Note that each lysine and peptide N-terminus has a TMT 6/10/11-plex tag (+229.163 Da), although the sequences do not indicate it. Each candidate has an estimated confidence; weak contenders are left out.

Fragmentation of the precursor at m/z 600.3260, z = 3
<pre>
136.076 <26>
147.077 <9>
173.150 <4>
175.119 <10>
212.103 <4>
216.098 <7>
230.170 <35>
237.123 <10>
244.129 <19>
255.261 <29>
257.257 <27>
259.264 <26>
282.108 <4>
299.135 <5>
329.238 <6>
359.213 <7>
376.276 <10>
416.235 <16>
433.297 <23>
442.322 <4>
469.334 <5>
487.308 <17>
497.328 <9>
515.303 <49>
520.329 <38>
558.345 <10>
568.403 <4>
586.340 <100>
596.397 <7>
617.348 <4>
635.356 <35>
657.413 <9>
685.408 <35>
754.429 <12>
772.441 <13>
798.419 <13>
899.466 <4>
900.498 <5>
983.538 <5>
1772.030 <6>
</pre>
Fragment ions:
- 376.276: y1
- 433.297: y2
- 520.329: y3
- 635.356: y4
- 798.419: y5
- 899.466: y6
- 359.213: b1
- 416.235: b2
- 515.303: b3
- 586.340: b4
- 685.408: b5
- 772.441: b6
- 900.498: b7
- 617.348: y4-H2O
- 754.429: b6-H2O
- 983.538: b8-H2O
- 487.308: a3
- 558.345: a4
- 657.413: a5
- 216.098: internal SQ
- 136.076: immonium Y
- 230.170: cleaved tag
Peptide call: EGVAVSQTYDSGK 99%
Formula: C72[13C]8H129N17[15N]2O27
Error: +2.6 ppm
Bond coverage: 12 of 12

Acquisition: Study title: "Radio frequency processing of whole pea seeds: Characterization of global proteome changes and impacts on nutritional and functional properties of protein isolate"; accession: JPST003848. Species of origin: Lathyrus oleraceus subsp. oleraceus. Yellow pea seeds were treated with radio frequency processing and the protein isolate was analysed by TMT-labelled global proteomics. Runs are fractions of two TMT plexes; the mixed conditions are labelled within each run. Recorded for this sample: material: seed protein isolate. Proteolysis was carried out with trypsin. Instrument | Q Exactive.